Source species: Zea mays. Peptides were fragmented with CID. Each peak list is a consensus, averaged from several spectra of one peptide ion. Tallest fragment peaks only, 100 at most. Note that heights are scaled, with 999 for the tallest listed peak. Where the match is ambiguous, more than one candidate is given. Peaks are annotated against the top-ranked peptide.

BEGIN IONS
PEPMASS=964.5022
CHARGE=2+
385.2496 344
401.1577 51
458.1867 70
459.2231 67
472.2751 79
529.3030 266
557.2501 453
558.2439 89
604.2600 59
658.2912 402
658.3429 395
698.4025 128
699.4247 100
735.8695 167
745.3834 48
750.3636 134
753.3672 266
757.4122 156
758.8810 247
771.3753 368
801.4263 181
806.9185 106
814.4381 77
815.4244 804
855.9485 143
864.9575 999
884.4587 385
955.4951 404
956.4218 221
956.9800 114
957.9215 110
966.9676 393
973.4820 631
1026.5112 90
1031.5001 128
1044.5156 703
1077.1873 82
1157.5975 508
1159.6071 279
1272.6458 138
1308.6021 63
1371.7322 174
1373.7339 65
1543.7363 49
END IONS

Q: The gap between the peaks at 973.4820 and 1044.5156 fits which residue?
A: The gap is 71.0336, which matches alanine (A), residue mass 71.0371.

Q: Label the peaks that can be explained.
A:
mz,ion
385.2496,y3
472.2751,y4
529.3030,y5
658.3429,y6
757.4122,y7
973.4820,y9
1044.5156,y10
1157.5975,y11
1371.7322,y13
401.1577,b4
458.1867,b5
557.2501,b6
658.2912,b7
771.3753,b8
884.4587,b9
955.4951,b10
1543.7363,b16
1026.5112,y10-H2O
753.3672,b8-H2O
558.2439,b6 M+1

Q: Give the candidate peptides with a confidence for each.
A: VGDEGVTLLASEVEGSPIR
Confidence: 99%

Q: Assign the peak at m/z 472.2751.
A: m/z 472.2751 is identified as y4, representing the last 4 residues (SPIR), charge 1+.

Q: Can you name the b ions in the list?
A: b4, b5, b6, b7, b8, b9, b10 and b16.